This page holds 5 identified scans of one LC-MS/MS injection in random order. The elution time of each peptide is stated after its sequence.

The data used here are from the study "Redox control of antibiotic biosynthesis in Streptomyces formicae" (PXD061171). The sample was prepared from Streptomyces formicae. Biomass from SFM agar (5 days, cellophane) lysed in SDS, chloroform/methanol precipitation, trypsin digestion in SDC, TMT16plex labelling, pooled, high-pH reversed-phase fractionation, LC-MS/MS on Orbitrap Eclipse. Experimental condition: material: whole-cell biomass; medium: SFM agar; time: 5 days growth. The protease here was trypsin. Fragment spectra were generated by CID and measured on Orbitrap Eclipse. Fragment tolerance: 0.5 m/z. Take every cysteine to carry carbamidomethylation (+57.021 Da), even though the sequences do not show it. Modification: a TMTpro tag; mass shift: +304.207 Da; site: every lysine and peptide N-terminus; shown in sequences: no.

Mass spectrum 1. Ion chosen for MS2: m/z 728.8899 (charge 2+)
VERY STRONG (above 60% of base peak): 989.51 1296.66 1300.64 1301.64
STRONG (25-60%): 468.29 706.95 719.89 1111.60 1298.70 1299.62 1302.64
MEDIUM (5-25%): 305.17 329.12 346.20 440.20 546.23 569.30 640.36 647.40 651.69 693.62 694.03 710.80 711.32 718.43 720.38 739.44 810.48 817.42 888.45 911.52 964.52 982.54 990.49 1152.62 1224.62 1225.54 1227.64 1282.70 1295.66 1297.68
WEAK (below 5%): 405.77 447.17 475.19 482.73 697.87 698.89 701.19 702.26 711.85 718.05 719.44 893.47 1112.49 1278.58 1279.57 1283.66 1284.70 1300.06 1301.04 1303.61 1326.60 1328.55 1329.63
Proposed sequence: YTAVATAENGR
Estimated probability: 99%
Other candidates: n/a
Explained peaks: {"989.51": "y10+", "719.89": "parent-H2O++", "1111.60": "b8+", "468.29": "b1+", "640.36": "b3+", "718.43": "y7+", "739.44": "b4+", "346.20": "y3+", "888.45": "y9+", "810.48": "b5+", "817.42": "y8+", "911.52": "b6+", "647.40": "y6+", "440.20": "a1+", "569.30": "b2+", "1282.70": "b10+", "990.49": "y10+ 13C", "964.52": "b7-H2O+", "1225.54": "b9+", "329.12": "y3-NH3+", "546.23": "y5+", "982.54": "b7+", "1283.66": "b10+ 13C", "893.47": "b6-H2O+", "475.19": "y4+", "1112.49": "b8+ 13C", "719.44": "y7+ 13C"}
Elution time: 47.8 minutes

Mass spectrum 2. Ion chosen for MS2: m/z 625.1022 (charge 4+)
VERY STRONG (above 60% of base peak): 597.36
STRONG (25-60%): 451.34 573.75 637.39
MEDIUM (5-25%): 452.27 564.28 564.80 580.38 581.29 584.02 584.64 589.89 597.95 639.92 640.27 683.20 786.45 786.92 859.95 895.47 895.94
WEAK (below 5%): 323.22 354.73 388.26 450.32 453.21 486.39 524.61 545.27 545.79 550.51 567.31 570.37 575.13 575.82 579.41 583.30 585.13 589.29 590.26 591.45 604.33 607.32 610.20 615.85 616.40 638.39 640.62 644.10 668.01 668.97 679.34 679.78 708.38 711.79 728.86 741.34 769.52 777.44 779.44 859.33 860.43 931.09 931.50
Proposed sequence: KWAEAYVDFAAGEK
Estimated probability: 99%
Other candidates: n/a
Explained peaks: {"451.34": "y1+", "637.39": "y3+", "597.95": "b5++", "580.38": "y2+", "895.47": "b10++ or a2+", "786.45": "b8++", "581.29": "y2+ 13C", "452.27": "y1+ 13C", "638.39": "y3+ 13C", "708.38": "y4+", "931.09": "b11++"}
Elution time: 84.5 minutes

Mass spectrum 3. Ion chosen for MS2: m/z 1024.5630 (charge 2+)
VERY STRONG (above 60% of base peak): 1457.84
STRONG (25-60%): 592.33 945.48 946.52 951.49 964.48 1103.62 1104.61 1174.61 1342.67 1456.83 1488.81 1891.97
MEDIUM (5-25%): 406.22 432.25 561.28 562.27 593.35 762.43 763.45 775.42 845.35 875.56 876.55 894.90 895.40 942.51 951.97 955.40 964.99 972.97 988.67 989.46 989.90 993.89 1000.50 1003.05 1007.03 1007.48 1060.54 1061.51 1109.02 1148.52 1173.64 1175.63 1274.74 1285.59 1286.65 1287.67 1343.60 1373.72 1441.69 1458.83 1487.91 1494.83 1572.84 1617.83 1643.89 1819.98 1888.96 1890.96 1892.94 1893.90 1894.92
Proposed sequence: TADGLIIDAVVDELGSR
Estimated probability: 99%
Other candidates: n/a
Explained peaks: {"945.48": "y9+", "592.33": "b3+", "1103.62": "b8+", "1174.61": "b9+", "1456.83": "y14+", "561.28": "y5+", "875.56": "b6+", "762.43": "b5+", "1173.64": "y11+", "1060.54": "y10+", "1286.65": "y12+", "876.55": "b6+ 13C", "1175.63": "b9+ 13C", "593.35": "b3+ 13C", "1487.91": "b12+", "988.67": "b7+", "562.27": "y5+ 13C", "406.22": "b1+", "775.42": "y7+", "432.25": "y4+"}
Elution time: 104.8 minutes

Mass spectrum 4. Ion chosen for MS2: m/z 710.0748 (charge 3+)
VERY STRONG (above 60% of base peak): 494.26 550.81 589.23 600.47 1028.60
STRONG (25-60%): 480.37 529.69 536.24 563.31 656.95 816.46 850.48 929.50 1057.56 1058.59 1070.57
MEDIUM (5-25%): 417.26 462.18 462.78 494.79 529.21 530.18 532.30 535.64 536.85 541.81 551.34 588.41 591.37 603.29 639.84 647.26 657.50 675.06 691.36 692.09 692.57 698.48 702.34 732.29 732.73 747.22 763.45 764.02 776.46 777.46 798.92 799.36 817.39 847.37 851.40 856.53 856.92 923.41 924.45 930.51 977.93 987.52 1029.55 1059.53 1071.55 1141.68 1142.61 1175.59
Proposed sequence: VIAFDHLVLNVADIER
Estimated probability: 99%
Other candidates: n/a
Explained peaks: {"600.47": "b8++", "494.26": "b6++", "550.81": "b7++", "1028.60": "y9+", "929.50": "y8+", "816.46": "y7+", "850.48": "b5+", "656.95": "b9++", "603.29": "y5+", "1029.55": "y9+ 13C", "930.51": "y8+ 13C", "763.45": "b11++", "1141.68": "y10+", "987.52": "b6+", "856.53": "b13++", "798.92": "b12++", "851.40": "b5+ 13C", "702.34": "y6+", "532.30": "y4+", "591.37": "b8-H2O++", "417.26": "y3+", "799.36": "y7-NH3+", "588.41": "b3+", "1142.61": "y10+ 13C", "639.84": "y11++", "817.39": "y7+ 13C"}
Elution time: 98.5 minutes

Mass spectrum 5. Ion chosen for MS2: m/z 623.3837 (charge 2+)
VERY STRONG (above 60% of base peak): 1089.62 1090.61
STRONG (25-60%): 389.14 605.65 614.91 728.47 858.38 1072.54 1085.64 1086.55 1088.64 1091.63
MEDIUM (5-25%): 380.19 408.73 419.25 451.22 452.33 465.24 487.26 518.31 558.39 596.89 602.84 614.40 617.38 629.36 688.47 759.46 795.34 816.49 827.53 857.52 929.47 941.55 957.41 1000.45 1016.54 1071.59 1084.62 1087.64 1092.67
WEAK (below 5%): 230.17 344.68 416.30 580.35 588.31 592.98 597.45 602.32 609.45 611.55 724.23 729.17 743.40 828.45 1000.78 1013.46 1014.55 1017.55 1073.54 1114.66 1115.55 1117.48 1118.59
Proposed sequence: NVVAAGLAAR
Estimated probability: 99%
Other candidates: n/a
Explained peaks: {"728.47": "y8+", "614.40": "parent-H2O++", "518.31": "b2+", "1071.59": "b9+", "419.25": "b1+", "688.47": "b4+", "827.53": "y9+", "816.49": "b6+", "759.46": "b5+", "929.47": "b7+", "629.36": "y7+", "617.38": "b3+", "487.26": "y5+", "558.39": "y6+", "828.45": "y9+ 13C"}
Elution time: 59.6 minutes